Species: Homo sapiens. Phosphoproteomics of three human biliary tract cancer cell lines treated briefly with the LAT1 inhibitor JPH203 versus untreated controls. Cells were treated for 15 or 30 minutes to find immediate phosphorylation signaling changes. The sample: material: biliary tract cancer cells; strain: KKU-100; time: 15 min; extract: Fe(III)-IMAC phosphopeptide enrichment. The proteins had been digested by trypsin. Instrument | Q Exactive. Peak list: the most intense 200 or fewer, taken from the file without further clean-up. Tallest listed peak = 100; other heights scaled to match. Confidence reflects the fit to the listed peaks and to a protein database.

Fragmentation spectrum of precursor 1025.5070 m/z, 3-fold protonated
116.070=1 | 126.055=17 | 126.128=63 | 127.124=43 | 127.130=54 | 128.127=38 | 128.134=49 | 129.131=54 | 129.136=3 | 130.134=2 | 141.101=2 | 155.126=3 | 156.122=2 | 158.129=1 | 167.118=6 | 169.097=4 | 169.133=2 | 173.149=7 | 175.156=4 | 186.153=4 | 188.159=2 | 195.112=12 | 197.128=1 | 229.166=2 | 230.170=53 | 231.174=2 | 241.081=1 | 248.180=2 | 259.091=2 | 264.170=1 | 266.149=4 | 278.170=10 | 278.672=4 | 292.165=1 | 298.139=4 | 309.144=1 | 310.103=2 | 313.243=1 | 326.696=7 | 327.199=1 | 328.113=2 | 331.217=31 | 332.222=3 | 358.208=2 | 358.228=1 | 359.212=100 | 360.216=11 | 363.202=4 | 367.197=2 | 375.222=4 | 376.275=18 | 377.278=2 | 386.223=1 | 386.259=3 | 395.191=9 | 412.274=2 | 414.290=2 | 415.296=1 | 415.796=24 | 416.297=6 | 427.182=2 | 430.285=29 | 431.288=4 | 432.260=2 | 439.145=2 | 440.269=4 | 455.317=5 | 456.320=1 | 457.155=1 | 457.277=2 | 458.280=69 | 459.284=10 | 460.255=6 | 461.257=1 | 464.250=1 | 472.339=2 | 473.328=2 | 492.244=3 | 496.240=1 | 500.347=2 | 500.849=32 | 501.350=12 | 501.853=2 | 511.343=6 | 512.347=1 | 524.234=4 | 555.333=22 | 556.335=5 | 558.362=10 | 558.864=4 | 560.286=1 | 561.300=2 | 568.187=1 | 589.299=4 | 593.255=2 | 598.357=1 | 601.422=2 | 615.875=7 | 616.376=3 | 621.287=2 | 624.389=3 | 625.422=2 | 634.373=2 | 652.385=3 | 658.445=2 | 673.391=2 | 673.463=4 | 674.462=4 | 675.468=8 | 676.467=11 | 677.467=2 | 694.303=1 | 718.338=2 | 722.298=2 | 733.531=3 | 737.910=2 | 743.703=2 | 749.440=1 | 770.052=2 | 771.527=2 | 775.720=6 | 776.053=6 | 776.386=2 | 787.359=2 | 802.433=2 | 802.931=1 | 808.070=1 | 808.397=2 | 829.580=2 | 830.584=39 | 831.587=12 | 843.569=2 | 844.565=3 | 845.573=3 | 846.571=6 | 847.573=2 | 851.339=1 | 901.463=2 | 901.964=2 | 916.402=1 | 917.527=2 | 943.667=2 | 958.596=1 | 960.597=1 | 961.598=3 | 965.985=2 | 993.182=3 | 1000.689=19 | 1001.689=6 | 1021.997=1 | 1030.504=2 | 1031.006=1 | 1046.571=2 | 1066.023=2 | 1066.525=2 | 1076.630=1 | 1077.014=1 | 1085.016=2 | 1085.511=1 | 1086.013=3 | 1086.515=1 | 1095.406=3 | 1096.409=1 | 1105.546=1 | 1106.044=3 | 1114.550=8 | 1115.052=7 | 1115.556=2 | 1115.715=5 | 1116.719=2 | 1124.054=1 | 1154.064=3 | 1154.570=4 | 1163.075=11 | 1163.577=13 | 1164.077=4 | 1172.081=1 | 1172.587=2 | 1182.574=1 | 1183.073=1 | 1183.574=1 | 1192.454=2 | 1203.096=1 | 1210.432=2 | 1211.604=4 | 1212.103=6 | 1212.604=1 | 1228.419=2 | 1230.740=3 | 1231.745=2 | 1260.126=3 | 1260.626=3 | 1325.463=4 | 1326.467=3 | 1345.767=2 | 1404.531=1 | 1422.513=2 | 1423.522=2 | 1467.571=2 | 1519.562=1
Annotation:
376.275: y1
733.531: y2
830.584: y3
415.796: y3++
943.667: y4
472.339: y4++
1000.689: y5
500.849: y5++
1115.715: y6
558.362: y6++
1230.740: y7
615.875: y7++
1345.767: y8
673.391: y8++
737.910: y9++
802.433: y10++
359.212: b1
458.280: b2
555.333: b3
652.385: b4
749.440: b5
917.527: b7
1046.571: b8
901.463: y12-H3PO4++
965.985: y13-H3PO4++
1030.504: y14-H3PO4++
1066.023: y15-H3PO4++
1114.550: y16-H3PO4++
1163.075: y17-H3PO4++
1211.604: y18-H3PO4++
1260.126: y19-H3PO4++
440.269: b2-H2O
634.373: b4-H2O
331.217: a1
430.285: a2
624.389: a4
141.101: internal PA-CO
167.118: internal PP-CO
169.097: internal PA
169.133: internal VP-CO
195.112: internal PP
197.128: internal VP
241.081: internal EE-H2O
259.091: internal EE
266.149: internal PPA
292.165: internal PPP
298.139: internal PAE
363.202: internal PPPA
395.191: internal PPAE
427.182: internal PAEE
455.317: internal PK[TMT6plex]
460.255: internal PPPPA
492.244: internal PPPAE
524.234: internal PPAEE
589.299: internal PPPPAE
621.287: internal PPPAEE
625.422: internal GLPK[TMT6plex]
230.170: tag ion
126.128: reporter ion
127.124: reporter ion
127.130: reporter ion
128.127: reporter ion
128.134: reporter ion
129.131: reporter ion
129.136: reporter ion
130.134: reporter ion
231.174: tag ion isotope
332.222: a1 isotope
360.216: b1 isotope
377.278: y1 isotope
416.297: y3++ isotope
431.288: a2 isotope
456.320: internal PK[TMT6plex] isotope
459.284: b2 isotope
461.257: internal PPPPA isotope
501.350: y5++ isotope
501.853: y5++ 2nd isotope
556.335: b3 isotope
558.864: y6++ isotope
616.376: y7++ isotope
802.931: y10++ isotope
831.587: y3 isotope
901.964: y12-H3PO4++ isotope
1001.689: y5 isotope
1031.006: y14-H3PO4++ isotope
1066.525: y15-H3PO4++ isotope
1115.052: y16-H3PO4++ isotope
1115.556: y16-H3PO4++ 2nd isotope
1116.719: y6 isotope
1163.577: y17-H3PO4++ isotope
1164.077: y17-H3PO4++ 2nd isotope
1212.103: y18-H3PO4++ isotope
1212.604: y18-H3PO4++ 2nd isotope
1231.745: y7 isotope
1260.626: y19-H3PO4++ isotope
Match: [TMT6plex]-EVPPPPAEES[Phospho]EEEDDDGLPK[TMT6plex]K[TMT6plex] - 99%
Chemical formula: C122[13C]12H212N26[15N]3O50P; Theoretical neutral mass: 3073.4989 Da; Organism: Homo sapiens; Precursor neutral mass: 3073.499 Da; Residues whose order the peaks leave open: P6-A7, E9-E11